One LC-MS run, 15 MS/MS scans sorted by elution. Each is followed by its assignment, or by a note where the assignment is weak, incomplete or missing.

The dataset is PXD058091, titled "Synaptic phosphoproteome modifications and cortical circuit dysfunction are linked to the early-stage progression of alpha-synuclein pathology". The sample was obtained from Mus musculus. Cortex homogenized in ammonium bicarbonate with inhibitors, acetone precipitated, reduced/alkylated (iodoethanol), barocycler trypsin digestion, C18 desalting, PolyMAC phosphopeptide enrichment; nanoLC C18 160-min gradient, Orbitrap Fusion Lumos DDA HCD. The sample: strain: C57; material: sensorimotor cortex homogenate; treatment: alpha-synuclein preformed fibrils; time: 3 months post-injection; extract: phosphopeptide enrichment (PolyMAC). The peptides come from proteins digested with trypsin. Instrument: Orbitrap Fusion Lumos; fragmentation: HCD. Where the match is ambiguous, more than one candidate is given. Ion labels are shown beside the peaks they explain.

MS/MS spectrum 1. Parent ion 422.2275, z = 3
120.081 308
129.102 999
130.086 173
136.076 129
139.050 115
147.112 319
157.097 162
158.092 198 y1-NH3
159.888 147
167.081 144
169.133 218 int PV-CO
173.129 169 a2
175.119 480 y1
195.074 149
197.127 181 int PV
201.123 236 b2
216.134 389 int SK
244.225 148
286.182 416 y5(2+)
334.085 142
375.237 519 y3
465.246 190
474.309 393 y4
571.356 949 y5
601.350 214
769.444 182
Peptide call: LSKS(ph)PTPVLSR, probability 75%; LS(ph)KSPTPVLSR, probability 10%; LSKSPT(ph)PVLSR, probability 10%
Observed mass: 1263.661 Da

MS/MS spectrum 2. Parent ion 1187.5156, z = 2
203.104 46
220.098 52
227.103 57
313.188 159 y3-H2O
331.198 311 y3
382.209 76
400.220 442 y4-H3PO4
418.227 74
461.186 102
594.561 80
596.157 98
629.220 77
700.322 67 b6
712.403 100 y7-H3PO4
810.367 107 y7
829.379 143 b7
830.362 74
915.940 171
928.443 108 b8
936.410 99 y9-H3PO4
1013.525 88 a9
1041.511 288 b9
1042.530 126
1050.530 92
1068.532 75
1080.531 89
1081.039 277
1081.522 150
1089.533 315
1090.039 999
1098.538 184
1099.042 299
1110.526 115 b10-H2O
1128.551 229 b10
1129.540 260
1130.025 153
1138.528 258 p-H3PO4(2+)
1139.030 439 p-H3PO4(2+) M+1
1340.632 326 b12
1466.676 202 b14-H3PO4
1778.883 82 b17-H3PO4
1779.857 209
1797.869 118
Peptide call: SPERTEEVLSPDGS(ph)PSKS(ph)PSK, probability 55%; SPERTEEVLSPDGS(ph)PS(ph)KSPSK, probability 35%; none of these, probability 10%
Observed mass: 2373.017 Da

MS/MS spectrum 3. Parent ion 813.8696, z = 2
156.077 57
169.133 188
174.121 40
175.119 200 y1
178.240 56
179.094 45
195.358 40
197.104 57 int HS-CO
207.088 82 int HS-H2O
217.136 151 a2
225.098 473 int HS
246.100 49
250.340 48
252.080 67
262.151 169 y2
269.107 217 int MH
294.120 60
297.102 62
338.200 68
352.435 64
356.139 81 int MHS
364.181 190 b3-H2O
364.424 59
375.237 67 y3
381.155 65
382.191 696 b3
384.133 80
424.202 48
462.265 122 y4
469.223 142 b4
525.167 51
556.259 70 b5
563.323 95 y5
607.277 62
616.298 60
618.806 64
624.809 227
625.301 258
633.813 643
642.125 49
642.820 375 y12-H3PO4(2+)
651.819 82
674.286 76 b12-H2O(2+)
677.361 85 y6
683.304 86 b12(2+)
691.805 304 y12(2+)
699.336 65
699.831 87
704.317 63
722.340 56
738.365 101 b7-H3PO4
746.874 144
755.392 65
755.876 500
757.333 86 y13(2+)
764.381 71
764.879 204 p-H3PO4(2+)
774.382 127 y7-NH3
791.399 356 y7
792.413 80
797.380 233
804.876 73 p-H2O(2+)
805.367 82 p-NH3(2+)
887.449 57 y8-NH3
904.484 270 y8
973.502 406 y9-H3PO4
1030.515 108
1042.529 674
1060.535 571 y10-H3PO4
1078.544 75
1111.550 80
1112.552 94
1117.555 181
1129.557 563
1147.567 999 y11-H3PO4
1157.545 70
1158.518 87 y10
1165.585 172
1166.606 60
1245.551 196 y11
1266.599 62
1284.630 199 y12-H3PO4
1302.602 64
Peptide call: LMHSSS(ph)LNNTSISR, probability 95%
Theoretical neutral mass: 1625.7233 Da; Observed mass: 1625.725 Da

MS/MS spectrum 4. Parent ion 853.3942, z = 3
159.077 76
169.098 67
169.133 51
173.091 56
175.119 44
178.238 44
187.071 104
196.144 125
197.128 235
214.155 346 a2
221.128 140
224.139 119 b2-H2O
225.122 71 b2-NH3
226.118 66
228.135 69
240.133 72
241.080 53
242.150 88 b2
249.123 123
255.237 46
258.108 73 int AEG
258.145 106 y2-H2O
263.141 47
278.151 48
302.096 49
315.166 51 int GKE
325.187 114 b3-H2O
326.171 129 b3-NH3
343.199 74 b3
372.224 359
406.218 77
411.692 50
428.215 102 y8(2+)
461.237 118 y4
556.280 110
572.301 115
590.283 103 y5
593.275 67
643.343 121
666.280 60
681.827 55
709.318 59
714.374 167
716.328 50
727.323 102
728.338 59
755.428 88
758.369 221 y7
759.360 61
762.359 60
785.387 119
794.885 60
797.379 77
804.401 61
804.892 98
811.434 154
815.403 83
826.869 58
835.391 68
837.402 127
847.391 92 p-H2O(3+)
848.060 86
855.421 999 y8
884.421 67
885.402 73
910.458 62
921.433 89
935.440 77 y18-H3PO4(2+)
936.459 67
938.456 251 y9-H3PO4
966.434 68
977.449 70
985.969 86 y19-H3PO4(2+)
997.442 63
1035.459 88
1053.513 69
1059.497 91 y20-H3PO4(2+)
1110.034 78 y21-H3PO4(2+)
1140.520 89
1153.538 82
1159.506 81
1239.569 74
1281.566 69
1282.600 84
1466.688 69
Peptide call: QLTFTAEDSGKESKT(ph)PPAEGQEK, probability 80%; QLTFTAEDSGKES(ph)KTPPAEGQEK, probability 10%; QLTFTAEDS(ph)GKESKTPPAEGQEK, probability 5%
Observed mass: 2557.161 Da

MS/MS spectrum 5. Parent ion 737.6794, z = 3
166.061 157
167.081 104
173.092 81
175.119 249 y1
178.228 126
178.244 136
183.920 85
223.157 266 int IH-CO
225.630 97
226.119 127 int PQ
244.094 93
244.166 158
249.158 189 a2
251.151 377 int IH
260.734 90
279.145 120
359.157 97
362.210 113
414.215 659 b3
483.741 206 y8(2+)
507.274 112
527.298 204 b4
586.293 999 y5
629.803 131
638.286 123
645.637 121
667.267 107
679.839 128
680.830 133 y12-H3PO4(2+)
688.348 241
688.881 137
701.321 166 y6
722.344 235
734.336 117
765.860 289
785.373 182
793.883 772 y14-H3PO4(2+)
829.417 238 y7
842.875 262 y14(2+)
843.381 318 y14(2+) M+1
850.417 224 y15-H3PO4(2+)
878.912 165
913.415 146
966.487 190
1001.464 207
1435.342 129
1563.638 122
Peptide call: YIHLPEES(ph)PVHKDPQGER, probability 90%
Theoretical neutral mass: 2210.0157 Da; Observed mass: 2210.016 Da

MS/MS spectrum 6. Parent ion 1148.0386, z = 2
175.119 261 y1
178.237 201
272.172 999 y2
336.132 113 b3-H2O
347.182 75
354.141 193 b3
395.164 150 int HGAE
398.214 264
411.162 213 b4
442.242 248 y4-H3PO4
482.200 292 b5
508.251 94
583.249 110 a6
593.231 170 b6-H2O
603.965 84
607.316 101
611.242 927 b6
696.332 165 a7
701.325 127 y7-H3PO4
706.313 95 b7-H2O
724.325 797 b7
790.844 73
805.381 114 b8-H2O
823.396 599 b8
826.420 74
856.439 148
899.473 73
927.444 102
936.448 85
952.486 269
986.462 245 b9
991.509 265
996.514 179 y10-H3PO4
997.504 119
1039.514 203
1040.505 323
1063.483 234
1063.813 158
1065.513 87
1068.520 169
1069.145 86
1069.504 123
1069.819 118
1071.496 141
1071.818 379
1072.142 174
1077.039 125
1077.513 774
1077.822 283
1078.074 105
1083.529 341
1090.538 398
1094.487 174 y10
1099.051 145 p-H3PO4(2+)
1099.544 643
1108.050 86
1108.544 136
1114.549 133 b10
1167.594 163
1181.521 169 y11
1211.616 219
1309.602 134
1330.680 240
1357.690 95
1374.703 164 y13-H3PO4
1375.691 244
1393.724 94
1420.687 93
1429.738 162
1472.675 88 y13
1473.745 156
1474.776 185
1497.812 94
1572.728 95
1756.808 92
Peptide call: TDHGAEIVYKSPVVSGDTS(ph)PR, probability 95%
Theoretical neutral mass: 2294.0580 Da; Observed mass: 2294.063 Da

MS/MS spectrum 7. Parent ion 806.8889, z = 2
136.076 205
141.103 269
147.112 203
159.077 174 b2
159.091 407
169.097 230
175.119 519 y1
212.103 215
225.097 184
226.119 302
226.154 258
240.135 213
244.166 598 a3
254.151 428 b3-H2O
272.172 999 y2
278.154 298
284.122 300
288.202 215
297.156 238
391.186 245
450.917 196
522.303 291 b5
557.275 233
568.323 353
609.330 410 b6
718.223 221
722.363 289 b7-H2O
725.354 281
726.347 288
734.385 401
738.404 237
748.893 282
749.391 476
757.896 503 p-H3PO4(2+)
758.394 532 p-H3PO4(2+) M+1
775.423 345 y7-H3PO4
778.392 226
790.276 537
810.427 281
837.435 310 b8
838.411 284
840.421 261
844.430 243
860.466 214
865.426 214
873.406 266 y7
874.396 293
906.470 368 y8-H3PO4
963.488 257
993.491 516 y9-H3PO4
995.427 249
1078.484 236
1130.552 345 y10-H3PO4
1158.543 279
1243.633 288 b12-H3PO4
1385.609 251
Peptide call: ASLLHSMPLHSS(ph)PR, probability 85%; ASLLHSMPLHS(ph)SPR, probability 15%
Theoretical neutral mass: 1611.7593 Da; Observed mass: 1611.763 Da

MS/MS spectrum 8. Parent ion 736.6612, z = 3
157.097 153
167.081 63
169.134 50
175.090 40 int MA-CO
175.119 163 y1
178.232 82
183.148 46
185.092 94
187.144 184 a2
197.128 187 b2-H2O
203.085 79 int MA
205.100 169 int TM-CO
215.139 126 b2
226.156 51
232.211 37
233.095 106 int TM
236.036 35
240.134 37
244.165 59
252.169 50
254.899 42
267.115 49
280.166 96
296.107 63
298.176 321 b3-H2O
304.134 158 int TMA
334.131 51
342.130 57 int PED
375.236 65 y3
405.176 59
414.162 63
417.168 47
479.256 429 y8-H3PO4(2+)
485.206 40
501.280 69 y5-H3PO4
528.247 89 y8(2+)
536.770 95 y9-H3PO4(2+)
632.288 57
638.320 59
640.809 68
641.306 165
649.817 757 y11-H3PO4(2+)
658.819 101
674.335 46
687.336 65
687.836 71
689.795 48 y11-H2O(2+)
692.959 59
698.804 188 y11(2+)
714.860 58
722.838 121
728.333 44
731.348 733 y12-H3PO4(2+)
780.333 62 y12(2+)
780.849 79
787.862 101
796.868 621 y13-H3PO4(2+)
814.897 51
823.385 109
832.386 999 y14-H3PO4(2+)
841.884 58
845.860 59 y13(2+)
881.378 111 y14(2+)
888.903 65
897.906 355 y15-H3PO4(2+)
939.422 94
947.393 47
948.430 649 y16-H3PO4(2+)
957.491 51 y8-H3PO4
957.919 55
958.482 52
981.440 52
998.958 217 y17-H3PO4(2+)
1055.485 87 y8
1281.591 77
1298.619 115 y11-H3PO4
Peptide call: LTTMAMYPEDHYRGS(ph)LSR, probability 90%; LTTMAMYPEDHYRGSLS(ph)R, probability 10%
Theoretical neutral mass: 2206.9541 Da; Observed mass: 2206.962 Da

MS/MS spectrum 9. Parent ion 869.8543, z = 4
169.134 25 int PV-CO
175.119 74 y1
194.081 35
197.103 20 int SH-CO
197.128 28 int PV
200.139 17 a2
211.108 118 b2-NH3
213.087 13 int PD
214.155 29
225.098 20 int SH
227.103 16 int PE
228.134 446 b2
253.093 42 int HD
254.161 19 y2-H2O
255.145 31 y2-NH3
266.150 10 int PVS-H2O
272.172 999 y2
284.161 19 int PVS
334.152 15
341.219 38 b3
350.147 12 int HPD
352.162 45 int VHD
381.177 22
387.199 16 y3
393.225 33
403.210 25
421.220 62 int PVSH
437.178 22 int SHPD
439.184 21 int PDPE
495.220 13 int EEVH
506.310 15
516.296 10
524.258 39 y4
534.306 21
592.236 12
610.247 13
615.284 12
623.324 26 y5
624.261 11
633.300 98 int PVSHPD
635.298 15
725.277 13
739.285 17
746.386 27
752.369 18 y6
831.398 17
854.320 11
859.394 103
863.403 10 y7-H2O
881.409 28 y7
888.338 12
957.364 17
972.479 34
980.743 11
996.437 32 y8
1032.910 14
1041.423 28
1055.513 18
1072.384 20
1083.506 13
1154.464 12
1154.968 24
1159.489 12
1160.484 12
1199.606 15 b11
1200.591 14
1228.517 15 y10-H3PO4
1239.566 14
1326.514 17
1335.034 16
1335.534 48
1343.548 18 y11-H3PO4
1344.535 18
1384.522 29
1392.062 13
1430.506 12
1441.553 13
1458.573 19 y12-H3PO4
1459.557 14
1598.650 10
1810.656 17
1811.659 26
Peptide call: VQIPVSHPDPEPVS(ph)DNEDDS(ph)YDEEVHDPR, probability 85%; VQIPVS(ph)HPDPEPVSDNEDDS(ph)YDEEVHDPR, probability 10%
Theoretical neutral mass: 3475.3766 Da; Observed mass: 3475.388 Da

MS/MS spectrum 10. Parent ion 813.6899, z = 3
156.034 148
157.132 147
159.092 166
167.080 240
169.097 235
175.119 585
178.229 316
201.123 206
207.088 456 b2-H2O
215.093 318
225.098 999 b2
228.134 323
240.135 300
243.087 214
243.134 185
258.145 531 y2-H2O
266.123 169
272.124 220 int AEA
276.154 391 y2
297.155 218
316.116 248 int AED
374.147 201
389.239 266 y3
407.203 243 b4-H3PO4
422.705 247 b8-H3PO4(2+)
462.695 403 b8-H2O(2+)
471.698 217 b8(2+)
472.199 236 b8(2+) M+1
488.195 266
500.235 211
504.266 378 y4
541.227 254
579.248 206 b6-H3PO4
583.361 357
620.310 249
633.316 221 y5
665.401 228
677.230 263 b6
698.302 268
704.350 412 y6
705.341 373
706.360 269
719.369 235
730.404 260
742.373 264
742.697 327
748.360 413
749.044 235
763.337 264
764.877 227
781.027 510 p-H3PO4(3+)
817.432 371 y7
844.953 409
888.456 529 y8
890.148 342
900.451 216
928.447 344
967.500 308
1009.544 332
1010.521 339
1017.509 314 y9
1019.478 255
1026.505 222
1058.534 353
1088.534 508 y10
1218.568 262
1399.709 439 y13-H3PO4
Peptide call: HSS(ph)LGDHKS(ph)LEAEALAEDIEK, probability 90%; HS(ph)SLGDHKS(ph)LEAEALAEDIEK, probability 10%
Theoretical neutral mass: 2438.0404 Da; Observed mass: 2438.048 Da

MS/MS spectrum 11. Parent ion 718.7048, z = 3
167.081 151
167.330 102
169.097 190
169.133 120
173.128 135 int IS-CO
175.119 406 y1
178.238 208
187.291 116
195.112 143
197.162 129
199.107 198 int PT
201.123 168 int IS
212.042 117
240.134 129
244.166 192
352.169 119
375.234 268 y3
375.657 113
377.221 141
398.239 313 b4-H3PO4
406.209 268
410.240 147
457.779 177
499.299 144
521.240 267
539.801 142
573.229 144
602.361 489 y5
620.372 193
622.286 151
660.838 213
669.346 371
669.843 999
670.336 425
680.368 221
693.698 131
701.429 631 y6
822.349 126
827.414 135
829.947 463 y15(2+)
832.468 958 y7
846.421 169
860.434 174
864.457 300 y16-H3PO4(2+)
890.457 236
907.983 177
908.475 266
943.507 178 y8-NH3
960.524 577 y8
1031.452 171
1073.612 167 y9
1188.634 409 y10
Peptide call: KISS(ph)PTGSKDLQMVNISLR, probability 95%
Theoretical neutral mass: 2153.0916 Da; Observed mass: 2153.093 Da

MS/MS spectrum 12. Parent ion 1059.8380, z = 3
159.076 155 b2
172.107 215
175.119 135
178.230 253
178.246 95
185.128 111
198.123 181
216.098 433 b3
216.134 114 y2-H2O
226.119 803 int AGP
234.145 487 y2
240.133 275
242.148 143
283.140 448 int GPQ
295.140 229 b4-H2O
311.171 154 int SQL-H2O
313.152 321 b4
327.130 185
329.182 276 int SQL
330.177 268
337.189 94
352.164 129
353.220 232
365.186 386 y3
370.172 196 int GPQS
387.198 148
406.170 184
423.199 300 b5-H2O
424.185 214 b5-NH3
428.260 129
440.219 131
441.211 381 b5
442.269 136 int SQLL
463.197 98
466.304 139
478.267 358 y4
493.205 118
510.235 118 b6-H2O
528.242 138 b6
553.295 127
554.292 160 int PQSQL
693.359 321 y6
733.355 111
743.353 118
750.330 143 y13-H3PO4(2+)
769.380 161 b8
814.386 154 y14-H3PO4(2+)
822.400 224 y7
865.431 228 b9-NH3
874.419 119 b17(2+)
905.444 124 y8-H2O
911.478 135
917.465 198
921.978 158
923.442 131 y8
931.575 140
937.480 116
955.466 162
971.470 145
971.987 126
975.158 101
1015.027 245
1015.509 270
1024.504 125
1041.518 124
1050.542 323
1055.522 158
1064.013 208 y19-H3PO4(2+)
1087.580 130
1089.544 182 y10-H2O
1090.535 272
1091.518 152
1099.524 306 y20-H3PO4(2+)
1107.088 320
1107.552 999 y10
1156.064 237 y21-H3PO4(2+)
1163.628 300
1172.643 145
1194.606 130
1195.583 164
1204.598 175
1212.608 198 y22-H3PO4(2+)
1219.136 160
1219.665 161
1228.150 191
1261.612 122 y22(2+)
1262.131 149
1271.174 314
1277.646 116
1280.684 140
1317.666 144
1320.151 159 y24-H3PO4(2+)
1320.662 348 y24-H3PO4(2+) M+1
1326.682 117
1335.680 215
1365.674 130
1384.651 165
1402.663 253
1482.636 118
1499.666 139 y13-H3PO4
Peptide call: SAGPQSQLLASVIAEKS(ph)RS(ph)PSTESQLMSK, probability 60%; SAGPQSQLLASVIAEKSRS(ph)PS(ph)TESQLMSK, probability 20%; SAGPQSQLLASVIAEKSRS(ph)PST(ph)ESQLMSK, probability 10%
Observed mass: 3176.492 Da

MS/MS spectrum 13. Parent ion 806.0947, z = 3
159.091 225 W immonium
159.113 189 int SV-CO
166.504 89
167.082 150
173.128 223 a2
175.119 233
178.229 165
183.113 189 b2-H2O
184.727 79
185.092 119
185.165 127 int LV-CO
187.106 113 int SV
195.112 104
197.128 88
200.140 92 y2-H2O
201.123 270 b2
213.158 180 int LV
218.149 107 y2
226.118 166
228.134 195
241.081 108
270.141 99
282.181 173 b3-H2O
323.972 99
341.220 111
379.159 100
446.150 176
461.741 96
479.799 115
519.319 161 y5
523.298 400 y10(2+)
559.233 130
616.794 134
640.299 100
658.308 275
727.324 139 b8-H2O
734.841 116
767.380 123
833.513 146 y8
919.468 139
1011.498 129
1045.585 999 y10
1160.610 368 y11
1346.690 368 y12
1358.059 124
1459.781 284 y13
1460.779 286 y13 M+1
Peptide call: ISVGSDADLVIWDPDSVKTISAK, probability 90%
Theoretical neutral mass: 2415.2533 Da; Observed mass: 2415.262 Da

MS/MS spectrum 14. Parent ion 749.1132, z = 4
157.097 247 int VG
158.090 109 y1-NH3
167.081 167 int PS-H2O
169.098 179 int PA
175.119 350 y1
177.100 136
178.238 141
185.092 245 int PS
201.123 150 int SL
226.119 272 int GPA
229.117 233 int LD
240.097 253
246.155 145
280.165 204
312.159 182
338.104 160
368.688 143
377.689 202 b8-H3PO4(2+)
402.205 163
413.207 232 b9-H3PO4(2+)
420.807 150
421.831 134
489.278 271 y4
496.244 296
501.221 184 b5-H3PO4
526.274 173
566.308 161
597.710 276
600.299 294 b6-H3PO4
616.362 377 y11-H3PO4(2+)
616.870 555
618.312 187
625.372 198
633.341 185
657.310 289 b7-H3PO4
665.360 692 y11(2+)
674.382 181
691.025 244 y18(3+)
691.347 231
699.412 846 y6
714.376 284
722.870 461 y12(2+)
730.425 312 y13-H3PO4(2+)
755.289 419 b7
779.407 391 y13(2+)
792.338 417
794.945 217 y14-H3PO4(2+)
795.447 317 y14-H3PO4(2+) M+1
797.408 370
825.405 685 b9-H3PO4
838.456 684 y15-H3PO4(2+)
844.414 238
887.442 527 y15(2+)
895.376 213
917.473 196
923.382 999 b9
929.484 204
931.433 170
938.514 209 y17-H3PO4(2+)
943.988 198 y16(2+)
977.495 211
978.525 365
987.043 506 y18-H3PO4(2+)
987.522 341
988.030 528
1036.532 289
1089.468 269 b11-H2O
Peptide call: MSRGS(ph)VGPAPSLSELDLRPPS(ph)PINLSR, probability 60%; MS(ph)RGSVGPAPSLSELDLRPPS(ph)PINLSR, probability 35%
Observed mass: 2992.424 Da

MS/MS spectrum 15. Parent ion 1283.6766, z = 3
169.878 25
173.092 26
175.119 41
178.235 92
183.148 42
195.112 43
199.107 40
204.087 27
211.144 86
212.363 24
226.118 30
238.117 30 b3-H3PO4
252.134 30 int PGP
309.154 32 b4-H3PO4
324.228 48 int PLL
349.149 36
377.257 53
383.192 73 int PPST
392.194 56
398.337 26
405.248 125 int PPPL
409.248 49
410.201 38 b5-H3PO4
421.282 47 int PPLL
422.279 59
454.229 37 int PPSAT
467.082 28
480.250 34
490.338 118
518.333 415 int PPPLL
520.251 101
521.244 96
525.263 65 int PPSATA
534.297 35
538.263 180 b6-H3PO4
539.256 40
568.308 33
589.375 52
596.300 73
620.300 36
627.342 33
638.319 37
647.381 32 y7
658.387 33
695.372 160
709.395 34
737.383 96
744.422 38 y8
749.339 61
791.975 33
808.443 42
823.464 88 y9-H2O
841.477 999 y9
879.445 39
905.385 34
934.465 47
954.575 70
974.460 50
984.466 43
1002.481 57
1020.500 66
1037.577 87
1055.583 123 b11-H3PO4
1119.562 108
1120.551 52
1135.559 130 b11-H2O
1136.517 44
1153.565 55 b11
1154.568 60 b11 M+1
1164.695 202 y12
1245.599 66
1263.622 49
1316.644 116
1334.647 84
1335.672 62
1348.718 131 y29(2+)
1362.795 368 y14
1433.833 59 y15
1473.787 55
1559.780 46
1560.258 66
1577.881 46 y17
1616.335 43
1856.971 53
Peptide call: AS(ph)PATQPPPLLPPSTPGPDATVVGSAPTPLLPPSATAAVK, probability 50%; ASPAT(ph)QPPPLLPPSTPGPDATVVGSAPTPLLPPSATAAVK, probability 40%
Observed mass: 3848.008 Da